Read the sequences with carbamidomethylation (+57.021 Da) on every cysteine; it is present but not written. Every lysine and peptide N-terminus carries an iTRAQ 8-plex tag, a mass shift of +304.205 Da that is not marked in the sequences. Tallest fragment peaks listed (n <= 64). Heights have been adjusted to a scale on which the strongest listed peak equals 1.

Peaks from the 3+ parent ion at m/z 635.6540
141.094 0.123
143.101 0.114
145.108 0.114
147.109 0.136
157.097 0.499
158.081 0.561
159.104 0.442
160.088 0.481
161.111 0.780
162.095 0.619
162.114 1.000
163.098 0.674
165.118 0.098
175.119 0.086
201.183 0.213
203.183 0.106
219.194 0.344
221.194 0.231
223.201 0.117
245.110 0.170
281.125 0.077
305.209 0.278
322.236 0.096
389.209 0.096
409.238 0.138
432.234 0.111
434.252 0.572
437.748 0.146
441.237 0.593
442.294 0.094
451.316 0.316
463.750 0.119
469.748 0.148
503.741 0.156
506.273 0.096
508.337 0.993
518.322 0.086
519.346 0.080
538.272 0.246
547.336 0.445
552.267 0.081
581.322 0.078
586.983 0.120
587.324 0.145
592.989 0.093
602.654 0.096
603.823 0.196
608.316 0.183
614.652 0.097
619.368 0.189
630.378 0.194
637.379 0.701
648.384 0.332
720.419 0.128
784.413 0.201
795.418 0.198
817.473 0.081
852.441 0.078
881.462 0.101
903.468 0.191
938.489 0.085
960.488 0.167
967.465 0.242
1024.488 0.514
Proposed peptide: ELTM(ox)GDGPM(ox)EGK
Confidence in the match: 0.99
Mass error: -4.1 ppm; Intensity explained: 44%; Backbone bonds with an ion: 11 of 11; Source protein: Uncharacterized protein (PHATRDRAFT_48308, B7G6P5); Order not shown by the fragments: none
Annotation: 451.32 [y1 +K] | 508.34 [y2 +G] | 637.38 [y3 +E] | 784.41 [y4 +M(ox)] | 881.46 [y5 +P] | 441.24 [y5(2+)] | 938.49 [y6 +G] | 469.75 [y6(2+)] | 434.25 [b1 +E] | 547.34 [b2 +L] | 648.38 [b3 +T] | 795.42 [b4 +M(ox)] | 852.44 [b5 +G] | 967.47 [b6 +D] | 1024.49 [b7 +G] | 619.37 [y3-18] | 720.42 [y4-64] | 817.47 [y5-64] | 409.24 [y5-64(2+)] | 432.23 [y5-18(2+)] | 437.75 [y6-64(2+)] | 630.38 [b3-18] | 903.47 [b6-64] | 960.49 [b7-64] | 519.35 [a2] | 305.21 [whole tag]

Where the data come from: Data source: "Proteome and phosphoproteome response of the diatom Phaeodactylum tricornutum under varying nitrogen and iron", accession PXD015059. Species of origin: Phaeodactylum tricornutum. The sample: material: cells. The protease used was trypsin. The peptides were measured on LTQ Orbitrap Velos.